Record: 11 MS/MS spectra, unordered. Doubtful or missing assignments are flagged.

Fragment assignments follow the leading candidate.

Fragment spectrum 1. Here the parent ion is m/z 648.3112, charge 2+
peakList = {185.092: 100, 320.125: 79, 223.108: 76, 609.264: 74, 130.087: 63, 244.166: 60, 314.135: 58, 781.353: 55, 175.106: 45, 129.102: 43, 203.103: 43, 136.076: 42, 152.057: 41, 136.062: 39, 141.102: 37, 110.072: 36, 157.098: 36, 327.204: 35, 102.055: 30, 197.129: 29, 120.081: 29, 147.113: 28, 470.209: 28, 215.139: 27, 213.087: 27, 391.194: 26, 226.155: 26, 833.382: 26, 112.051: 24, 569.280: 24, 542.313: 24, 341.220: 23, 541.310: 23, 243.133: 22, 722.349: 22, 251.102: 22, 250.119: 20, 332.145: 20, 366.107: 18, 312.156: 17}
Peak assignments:
ion	m/z
y1 +K	147.113
y2 +P	244.166
y5 +PST(ph)	609.264
y6 +L	722.349
b2 +TT	203.103
b3 +E	332.145
y1-H2O	129.102
y1-NH3	130.087
y2-H2O	226.155
y3-H3PO4	327.204
y7-H2O	833.382
b2-H2O	185.092
b3-H2O	314.135
a2	175.106
int. PST(ph)	366.107
imm E	102.055
Possible sequences:
1. TTEIELPST(ph)PK, 0.90
2. TTEIELPS(ph)TPK, 0.10

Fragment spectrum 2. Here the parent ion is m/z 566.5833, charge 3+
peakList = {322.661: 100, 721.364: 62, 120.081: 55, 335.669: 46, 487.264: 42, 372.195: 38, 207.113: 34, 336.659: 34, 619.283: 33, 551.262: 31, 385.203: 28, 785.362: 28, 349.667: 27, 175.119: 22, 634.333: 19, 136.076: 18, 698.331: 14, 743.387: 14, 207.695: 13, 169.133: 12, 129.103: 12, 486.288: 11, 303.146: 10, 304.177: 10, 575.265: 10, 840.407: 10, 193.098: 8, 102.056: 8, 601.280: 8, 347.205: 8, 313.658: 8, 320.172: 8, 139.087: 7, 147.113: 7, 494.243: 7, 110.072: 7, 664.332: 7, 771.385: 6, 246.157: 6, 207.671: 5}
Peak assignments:
ion	m/z
y1 +R	175.119
y2 +A	246.157
y3 +T	347.205
y4 +M(ox)	494.243
y5 +G	551.262
y6 +F	698.331
y6(2+)	349.667
y7 +S	785.362
b2 +YR	320.172
y5-CH4SO	487.264
y6-CH4SO	634.333
y7-CH4SO	721.364
b2-NH3	303.146
b5-H3PO4	619.283
imm E	102.056
imm F	120.081
imm Y	136.076
Possible sequences:
1. YRETS(ph)PVSFGM(ox)TAR, 0.80
2. YRET(ph)SPVSFGM(ox)TAR, 0.20

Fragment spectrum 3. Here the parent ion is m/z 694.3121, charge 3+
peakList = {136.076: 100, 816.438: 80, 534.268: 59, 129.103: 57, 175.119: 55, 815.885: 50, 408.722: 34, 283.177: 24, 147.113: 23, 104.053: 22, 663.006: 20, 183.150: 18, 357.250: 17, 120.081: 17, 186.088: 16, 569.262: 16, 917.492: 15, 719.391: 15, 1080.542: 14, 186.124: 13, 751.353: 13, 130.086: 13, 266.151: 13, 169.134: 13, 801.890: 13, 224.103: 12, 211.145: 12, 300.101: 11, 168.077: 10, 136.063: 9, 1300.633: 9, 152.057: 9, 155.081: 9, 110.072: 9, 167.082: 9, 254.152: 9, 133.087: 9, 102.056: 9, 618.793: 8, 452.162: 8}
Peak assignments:
ion	m/z
y1 +R	175.119
y4 +PFD	534.268
y6 +GK	719.391
y7 +P	816.438
y7(2+)	408.722
y8 +T	917.492
y9 +Y	1080.542
y11 +GY	1300.633
b2 +QG	186.088
b2-H2O	168.077
b3-NH3	300.101
int. PG	155.081
int. GK	186.124
int. PVG	254.152
int. PGK	283.177
imm M	104.053
imm F	120.081
imm Y	136.076
Possible sequences:
1. QGMTS(ph)PVGYYTPGKPFDR, 0.75
2. QGMT(ph)SPVGYYTPGKPFDR, 0.15

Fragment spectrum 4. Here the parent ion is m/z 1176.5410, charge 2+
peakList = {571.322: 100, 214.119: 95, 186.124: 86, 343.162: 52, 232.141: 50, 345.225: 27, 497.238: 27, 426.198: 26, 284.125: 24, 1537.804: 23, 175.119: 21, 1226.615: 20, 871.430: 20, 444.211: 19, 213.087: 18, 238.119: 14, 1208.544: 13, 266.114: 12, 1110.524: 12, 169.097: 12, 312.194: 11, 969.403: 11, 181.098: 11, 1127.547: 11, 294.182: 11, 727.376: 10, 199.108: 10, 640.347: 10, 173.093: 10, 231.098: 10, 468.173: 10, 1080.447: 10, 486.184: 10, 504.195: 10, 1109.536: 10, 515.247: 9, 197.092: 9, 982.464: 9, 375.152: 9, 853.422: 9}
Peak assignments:
ion	m/z
y1 +R	175.119
y2 +G	232.141
y3 +L	345.225
y5 +PE	571.322
y9	969.403
b2 +NV	214.119
b3 +E	343.162
b4 +T	444.211
b5 +A	515.247
y6-H3PO4	640.347
y7-H3PO4	727.376
y9-H3PO4	871.430
y10-NH3	1080.447
y12-H3PO4	1226.615
y15-H3PO4	1537.804
b2-NH3	197.092
b4-H2O	426.198
b5-H2O	497.238
b11-NH3	1110.524
a2	186.124
int. TA	173.093
int. PT-H2O	181.098
int. PT	199.108
int. DP	213.087
int. ET	231.098
int. PTI-H2O	294.182
int. PTI	312.194
int. TASD	375.152
Possible sequences:
1. NVETASDPTIVQQGSSS(ph)PELGR, 0.95

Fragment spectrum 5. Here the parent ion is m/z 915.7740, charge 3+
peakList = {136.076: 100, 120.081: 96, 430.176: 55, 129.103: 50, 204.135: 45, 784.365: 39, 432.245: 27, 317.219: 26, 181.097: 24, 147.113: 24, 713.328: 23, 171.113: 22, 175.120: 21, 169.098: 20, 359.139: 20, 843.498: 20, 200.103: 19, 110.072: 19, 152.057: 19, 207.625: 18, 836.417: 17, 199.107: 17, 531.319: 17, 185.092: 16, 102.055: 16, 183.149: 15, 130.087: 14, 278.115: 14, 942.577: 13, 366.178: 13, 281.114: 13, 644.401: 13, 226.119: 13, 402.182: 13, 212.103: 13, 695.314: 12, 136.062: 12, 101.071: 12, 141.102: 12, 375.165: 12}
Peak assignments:
ion	m/z
y1 +K	147.113
y2 +G	204.135
y3 +I	317.219
y4 +D	432.245
y5 +V	531.319
y6 +I	644.401
y8 +AQ	843.498
y9 +V	942.577
y1-H2O	129.103
y1-NH3	130.087
y4-H2O(2+)	207.625
b3-H3PO4	212.103
b4-H3PO4	359.139
b5-H3PO4	430.176
b8-H3PO4	713.328
b9-H3PO4	784.365
int. AP-CO	141.102
int. AP	169.098
int. VA	171.113
int. PT-H2O	181.097
int. PS	185.092
int. PT	199.107
int. AQ	200.103
imm Q	101.071
imm F	120.081
Possible sequences:
1. AAS(ph)M(ox)APSVAPTFSTTDTAVAQIVDIGK, 0.70
2. AASM(ox)APS(ph)VAPTFSTTDTAVAQIVDIGK, 0.10
3. AASM(ox)APSVAPTFSTTDT(ph)AVAQIVDIGK, 0.05
4. anything else, 0.15

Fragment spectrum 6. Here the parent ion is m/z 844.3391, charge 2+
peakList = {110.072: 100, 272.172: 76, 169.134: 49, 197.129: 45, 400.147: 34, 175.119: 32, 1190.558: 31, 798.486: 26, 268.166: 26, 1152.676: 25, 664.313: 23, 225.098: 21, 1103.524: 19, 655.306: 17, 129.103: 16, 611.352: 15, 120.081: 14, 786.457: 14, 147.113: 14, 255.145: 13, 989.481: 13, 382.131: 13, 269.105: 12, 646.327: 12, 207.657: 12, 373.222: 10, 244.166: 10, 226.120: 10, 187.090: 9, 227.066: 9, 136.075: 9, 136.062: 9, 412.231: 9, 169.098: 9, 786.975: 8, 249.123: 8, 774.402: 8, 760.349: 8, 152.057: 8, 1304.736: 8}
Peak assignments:
ion	m/z
y1 +R	175.119
y2 +P	272.172
b3 +MMH	400.147
y2-NH3	255.145
y4-H3PO4	412.231
y6-H3PO4	646.327
y7-H3PO4	774.402
y9-H3PO4	989.481
y10-H3PO4	1103.524
y11-H3PO4	1190.558
y12-H3PO4(2+)	664.313
b3-H2O	382.131
int. HS	225.098
int. MH	269.105
imm H	110.072
imm F	120.081
Possible sequences:
1. MMHSNSQQSFAS(ph)PR, 0.95

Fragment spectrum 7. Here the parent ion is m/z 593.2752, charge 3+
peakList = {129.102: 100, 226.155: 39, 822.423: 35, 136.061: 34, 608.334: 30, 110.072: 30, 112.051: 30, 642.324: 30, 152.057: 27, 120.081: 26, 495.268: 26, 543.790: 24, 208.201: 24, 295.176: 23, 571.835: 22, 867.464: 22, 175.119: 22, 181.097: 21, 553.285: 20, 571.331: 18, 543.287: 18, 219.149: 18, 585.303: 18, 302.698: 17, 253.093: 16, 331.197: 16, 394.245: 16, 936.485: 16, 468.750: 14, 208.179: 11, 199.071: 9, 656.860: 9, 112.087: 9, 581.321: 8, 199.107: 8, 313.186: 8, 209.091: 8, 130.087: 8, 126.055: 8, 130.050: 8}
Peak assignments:
ion	m/z
y1 +R	175.119
y5	585.303
y6 +G	642.324
y8 +PK	867.464
b1 +(ac)-S	130.050
y9-H3PO4	936.485
y9-H3PO4(2+)	468.750
y11-H3PO4(2+)	581.321
b2-H2O	199.071
imm R-NH3	112.087
Possible sequences:
1. (ac)-SSSQSPKS(ph)PKGPESPR, 0.90

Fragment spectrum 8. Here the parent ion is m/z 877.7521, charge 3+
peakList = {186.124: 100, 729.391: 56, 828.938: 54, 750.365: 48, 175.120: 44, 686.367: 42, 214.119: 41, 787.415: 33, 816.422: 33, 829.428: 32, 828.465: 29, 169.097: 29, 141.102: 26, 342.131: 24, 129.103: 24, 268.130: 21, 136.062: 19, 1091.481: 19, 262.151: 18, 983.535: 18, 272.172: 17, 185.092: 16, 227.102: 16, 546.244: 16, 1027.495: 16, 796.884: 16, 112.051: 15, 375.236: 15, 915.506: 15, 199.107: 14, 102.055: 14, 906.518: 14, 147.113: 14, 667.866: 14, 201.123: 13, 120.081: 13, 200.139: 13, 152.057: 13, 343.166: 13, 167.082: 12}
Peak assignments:
ion	m/z
y1 +R	175.120
y3 +VT	375.236
y7-H3PO4	729.391
y8-H3PO4	816.422
y9-H3PO4	915.506
b2-H2O	185.092
b12-H2O	1027.495
imm E	102.055
Possible sequences:
1. TTSSTAAAAVPSTITEEVSPS(ph)TSVTR, 0.25
2. TTSSTAAAAVPSTITEEVSPSTS(ph)VTR, 0.15
3. TTSSTAAAAVPSTITEEVS(ph)PSTSVTR, 0.10
4. TTSSTAAAAVPSTITEEVSPST(ph)SVTR, 0.05
5. anything else, 0.45

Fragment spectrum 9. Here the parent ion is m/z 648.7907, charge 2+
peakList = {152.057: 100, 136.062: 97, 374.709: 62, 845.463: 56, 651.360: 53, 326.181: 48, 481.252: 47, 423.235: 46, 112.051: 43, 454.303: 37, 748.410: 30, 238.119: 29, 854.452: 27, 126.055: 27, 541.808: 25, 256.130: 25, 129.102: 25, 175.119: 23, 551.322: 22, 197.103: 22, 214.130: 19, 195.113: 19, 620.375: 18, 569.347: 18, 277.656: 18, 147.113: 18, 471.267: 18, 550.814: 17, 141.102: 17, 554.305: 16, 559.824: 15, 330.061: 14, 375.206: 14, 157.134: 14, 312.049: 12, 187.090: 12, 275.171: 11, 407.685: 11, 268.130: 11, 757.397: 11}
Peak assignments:
ion	m/z
y1 +K	147.113
y4 +PPL	454.303
b2 +GR	214.130
y1-H2O	129.102
y6-H3PO4	620.375
b2-NH3	197.103
b5-H3PO4	481.252
Possible sequences:
1. GRPST(ph)PS(ph)PPLK, 0.65
2. GRPS(ph)TPS(ph)PPLK, 0.20

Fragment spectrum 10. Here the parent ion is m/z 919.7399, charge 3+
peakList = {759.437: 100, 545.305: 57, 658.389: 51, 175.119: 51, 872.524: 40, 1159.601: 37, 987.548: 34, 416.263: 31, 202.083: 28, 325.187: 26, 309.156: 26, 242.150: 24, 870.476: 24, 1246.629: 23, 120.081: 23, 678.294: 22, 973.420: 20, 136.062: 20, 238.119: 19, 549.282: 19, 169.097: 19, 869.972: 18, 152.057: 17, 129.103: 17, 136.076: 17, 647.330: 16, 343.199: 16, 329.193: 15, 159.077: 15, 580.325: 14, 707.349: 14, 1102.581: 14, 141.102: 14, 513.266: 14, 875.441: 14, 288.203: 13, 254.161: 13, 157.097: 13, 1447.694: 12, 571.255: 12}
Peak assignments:
ion	m/z
y1 +R	175.119
y2 +L	288.203
y3 +Q	416.263
y4 +E	545.305
y5 +I	658.389
y6 +T	759.437
y7 +L	872.524
y8 +D	987.548
y9 +D	1102.581
y10 +G	1159.601
y11 +S	1246.629
y13 +SN	1447.694
b2 +VG	157.097
b6	678.294
b6-H3PO4	580.325
b9-H3PO4	973.420
b11-H3PO4(2+)	571.255
a2	129.103
int. PA-CO	141.102
int. GT	159.077
int. PA	169.097
int. SN	202.083
int. QL	242.150
int. PR	254.161
Possible sequences:
1. VGTS(ph)PRPES(ph)PAASNSGDDLTIEQLR, 0.80
2. VGT(ph)SPRPES(ph)PAASNSGDDLTIEQLR, 0.15

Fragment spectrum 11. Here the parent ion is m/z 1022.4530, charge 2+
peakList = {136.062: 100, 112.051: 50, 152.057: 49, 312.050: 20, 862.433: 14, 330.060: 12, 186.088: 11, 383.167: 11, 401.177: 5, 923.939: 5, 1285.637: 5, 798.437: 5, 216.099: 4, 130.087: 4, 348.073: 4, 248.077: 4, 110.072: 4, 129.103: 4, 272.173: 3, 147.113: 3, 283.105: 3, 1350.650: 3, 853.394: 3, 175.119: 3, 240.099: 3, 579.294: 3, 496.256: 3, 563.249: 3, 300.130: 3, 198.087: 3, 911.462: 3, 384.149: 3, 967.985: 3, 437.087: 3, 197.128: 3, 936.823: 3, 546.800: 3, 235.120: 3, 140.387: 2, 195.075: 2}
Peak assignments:
ion	m/z
y1 +K	147.113
y7	862.433
b2 +AN	186.088
b3 +N	300.130
b4 +T	401.177
y1-H2O	129.103
y1-NH3	130.087
y7-CH4SO	798.437
b3-NH3	283.105
b4-H2O	383.167
b4-NH3	384.149
b5-H2O	496.256
Possible sequences:
1. ANNTIT(ph)PSSSEPEM(ox)TQIK, 0.50
2. ANNTITPSSS(ph)EPEM(ox)TQIK, 0.20
3. ANNTITPSS(ph)SEPEM(ox)TQIK, 0.15
4. ANNTITPS(ph)SSEPEM(ox)TQIK, 0.05

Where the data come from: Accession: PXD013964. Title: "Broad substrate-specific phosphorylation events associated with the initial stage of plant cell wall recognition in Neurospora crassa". Biological source: Neurospora crassa. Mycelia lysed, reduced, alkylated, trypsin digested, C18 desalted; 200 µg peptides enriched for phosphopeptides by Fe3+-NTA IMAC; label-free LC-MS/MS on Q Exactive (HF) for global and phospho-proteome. Digestion: trypsin.